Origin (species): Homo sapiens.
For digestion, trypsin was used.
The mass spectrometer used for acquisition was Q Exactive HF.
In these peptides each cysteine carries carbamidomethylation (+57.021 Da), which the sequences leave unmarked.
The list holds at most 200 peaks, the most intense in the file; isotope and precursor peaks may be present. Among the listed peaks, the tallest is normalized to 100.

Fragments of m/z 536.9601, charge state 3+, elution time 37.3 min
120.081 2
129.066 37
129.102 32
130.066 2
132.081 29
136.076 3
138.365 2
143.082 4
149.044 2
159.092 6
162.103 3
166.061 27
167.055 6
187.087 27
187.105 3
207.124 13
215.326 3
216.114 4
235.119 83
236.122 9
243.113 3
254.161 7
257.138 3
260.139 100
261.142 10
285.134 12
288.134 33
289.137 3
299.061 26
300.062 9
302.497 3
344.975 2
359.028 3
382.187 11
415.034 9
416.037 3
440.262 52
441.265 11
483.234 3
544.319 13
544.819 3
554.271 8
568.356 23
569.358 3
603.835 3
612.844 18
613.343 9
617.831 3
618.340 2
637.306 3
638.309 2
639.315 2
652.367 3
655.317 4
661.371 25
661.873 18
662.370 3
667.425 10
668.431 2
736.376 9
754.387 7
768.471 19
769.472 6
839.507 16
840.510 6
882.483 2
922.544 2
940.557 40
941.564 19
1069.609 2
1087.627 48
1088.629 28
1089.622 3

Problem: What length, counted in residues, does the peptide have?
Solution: Length: 14 residues.

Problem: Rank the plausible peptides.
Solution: TWPHFTATVKPRPA
Reliability: firm, 99%

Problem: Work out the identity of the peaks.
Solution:
- a2, 260.139
- internal-PH, 235.119
- y4, 440.262
- y10, 1087.627
- y9, 940.557
- b2, 288.134
- y10 iso1, 1088.629
- y12^2, 661.371
- y5, 568.356
- y7, 768.471
- y9 iso1, 941.564
- y12^2 iso1, 661.873
- y11^2, 612.844
- y8, 839.507
- internal-PH-CO, 207.124
- y10^2, 544.319
- internal-HF, 285.134
- y4 iso1, 441.265
- internal-PHF, 382.187
- y6, 667.425
- a2 iso1, 261.142
- y11^2 iso1, 613.343
- internal-PH iso1, 236.122
- internal-PHFTA, 554.271
- internal-PR, 254.161
- y7 iso1, 769.472
- imm(W), 159.092
- y8 iso1, 840.510
- internal-PHFTAT, 655.317
- b2 iso1, 289.137
- internal-HF-CO, 257.138
- y5 iso1, 569.358
- y12-H2O^2, 652.367
- y2, 187.105
- internal-PHFT, 483.234
- y11-H2O^2, 603.835
- y12^2 iso2, 662.370
- y10^2 iso1, 544.819
- y10-H2O, 1069.609
- y6 iso1, 668.431
- y9-H2O, 922.544
- imm(F), 120.081

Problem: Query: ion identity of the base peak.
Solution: m/z 260.139 is a2: the first 2 residues (TW), charge 1+, minus CO.

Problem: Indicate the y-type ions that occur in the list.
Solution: y2, y4, y5, y6, y7, y8, y9, y10, y11 and y12.